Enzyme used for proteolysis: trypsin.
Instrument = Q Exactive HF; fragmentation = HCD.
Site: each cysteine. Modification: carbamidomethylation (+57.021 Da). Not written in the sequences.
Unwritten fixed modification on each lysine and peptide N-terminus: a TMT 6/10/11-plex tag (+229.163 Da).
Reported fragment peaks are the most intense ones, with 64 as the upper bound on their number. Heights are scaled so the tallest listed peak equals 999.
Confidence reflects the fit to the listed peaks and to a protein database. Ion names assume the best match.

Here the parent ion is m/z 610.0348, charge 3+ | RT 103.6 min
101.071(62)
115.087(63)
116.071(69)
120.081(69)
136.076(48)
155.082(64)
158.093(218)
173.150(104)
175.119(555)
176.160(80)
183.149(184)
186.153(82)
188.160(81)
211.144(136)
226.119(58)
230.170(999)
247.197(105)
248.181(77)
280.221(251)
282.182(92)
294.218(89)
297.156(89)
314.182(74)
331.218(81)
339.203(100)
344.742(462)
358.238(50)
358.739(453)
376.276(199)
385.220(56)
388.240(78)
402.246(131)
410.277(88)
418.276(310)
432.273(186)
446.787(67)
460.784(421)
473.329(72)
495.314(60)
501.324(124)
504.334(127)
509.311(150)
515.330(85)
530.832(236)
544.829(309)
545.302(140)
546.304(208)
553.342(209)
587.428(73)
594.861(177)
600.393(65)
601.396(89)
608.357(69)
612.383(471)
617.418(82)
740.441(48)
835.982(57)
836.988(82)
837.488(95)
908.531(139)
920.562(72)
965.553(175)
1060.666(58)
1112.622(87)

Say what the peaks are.
imm Q = 101.071, imm F = 120.081, y1-NH3 = 158.093, y1 = 175.119, GPA internal = 226.119, intact tag = 230.170, PLA internal = 282.182, b1^2+ = 294.218, PAQ internal = 297.156, y3-NH3 = 314.182, QPL internal = 339.203, b2^2+ = 358.739, y4-NH3 = 385.220, y4 = 402.246, b3^2+ = 432.273, b4^2+ = 460.784, b5^2+ = 509.311, y5 = 515.330, b6^2+ = 544.829, b1 = 587.428, y6 = 612.383, y7 = 740.441, y9 = 908.531, b4 = 920.562, y10 = 965.553, y11 = 1112.622

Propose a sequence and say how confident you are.
KEFGPAQPLAGVR
How sure: high

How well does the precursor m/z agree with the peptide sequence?
m/z calculated: 610.0330. Resulting error: +2.9 ppm.

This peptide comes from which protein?
Adenosylhomocysteinase (EHUX00137_LOCUS45828, A0A6V2YQE6), residues 67 to 79 (shared; other genes: 2).